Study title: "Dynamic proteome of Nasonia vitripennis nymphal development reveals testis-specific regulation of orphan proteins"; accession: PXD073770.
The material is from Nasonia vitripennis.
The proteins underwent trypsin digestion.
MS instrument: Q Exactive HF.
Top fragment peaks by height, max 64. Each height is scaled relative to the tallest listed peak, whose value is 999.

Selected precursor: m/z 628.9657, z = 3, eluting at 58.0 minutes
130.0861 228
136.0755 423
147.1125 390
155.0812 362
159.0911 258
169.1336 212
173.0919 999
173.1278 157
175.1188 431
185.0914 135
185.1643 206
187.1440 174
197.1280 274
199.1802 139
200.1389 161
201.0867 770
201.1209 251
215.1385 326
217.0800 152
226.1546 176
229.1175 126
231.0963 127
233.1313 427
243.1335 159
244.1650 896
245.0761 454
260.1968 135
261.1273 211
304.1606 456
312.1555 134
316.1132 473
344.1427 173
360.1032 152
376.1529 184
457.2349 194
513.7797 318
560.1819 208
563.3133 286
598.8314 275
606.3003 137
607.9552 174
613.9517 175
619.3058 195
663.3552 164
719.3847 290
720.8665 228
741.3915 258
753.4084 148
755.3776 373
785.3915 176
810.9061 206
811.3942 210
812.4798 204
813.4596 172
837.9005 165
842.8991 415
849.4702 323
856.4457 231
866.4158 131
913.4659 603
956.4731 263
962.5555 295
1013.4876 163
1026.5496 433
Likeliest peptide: AEDEDEAVLGHLM(ox)NVAR
Confidence: secure
Next best: -
Elemental formula: C77H125N23O30S
Matched intensity: 43%
Protein's organism: Nasonia vitripennis
Observed mass: 1883.875 Da
Order not fixed by the main ion series: A1-E2, M13-A16
Interpreted peaks: 173.0919: a2; 175.1188: y1; 201.0867: b2; 316.1132: b3; 360.1032: int(DED); 457.2349: y8 2+; 513.7797: y9 2+; 560.1819: b5; 563.3133: y10 2+; 598.8314: y11 2+; 606.3003: y5; 663.3552: y12 2+; 719.3847: y6; 720.8665: y13 2+; 785.3915: y14 2+; 810.9061: y15-CH4SO 2+; 842.8991: y15 2+; 849.4702: y8-CH4SO; 856.4457: y7; 913.4659: y8; 962.5555: y9-CH4SO; 1026.5496: y9